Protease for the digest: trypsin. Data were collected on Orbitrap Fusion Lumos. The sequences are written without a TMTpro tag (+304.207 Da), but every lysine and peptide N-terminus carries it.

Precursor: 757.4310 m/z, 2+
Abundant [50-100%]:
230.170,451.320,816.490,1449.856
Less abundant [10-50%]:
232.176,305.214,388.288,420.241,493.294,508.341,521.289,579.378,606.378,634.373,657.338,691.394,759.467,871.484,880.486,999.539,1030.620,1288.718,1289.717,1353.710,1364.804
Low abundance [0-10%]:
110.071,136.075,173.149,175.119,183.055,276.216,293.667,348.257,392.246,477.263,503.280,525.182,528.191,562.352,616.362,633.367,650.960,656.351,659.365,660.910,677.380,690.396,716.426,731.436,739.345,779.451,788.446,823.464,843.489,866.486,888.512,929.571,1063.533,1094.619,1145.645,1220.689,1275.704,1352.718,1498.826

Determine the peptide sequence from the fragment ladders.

Charge 2+ and m/z 757.4310 put the neutral mass of the precursor at 1512.847 Da.

We read the y series from the C-terminus, starting from water plus a proton (19.018):
y1 451.320: +432.302 = K(+304.21)
y2 579.378: +128.058 = Q
y4 823.464: +244.086 = a gap that could be D + E, or M(+15.99) + P
y5 880.486: +57.022 = G
y7 1094.619: +214.133 = a gap that could be L/I + T
From the last y ion to the whole peptide (MH+): 419.24 = D with the terminal +304.21

b ions, from the N-terminus, starting at a proton (1.007):
b1 420.241: +419.234 = D with the terminal +304.21
b2 521.289: +101.048 = T
b3 634.373: +113.084 = L/I
b4 691.394: +57.021 = G
b5 788.446: +97.052 = P
b7 1063.533: +275.087 = a gap that could be M(+15.99) + Q
What is left from the last b ion to MH+ less water: 432.31 = K(+304.21)

Given the precursor mass, the b ion at 788.446 and the y ion at 579.378 break bonds that are 147.04 apart: M(+15.99)

The matching peptide is DTLGPM[Oxidation]QK; 1512.847 Da is its calculated mass. Caveat: nothing in these steps tells L from I.

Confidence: 99%
Ions assigned: 451.32 [y1], 579.38 [y2], 823.46 [y4], 880.49 [y5], 1094.62 [y7], 420.24 [b1], 521.29 [b2], 634.37 [b3], 691.39 [b4], 788.45 [b5], 1063.53 [b7], 562.35 [y2-NH3], 759.47 [y4-CH4SO], 816.49 [y5-CH4SO], 929.57 [y6-CH4SO], 1030.62 [y7-CH4SO], 503.28 [b2-H2O], 616.36 [b3-H2O], 871.48 [b6-CH4SO], 999.54 [b7-CH4SO], 392.25 [a1], 493.29 [a2], 606.38 [a3], 305.21 [intact tag]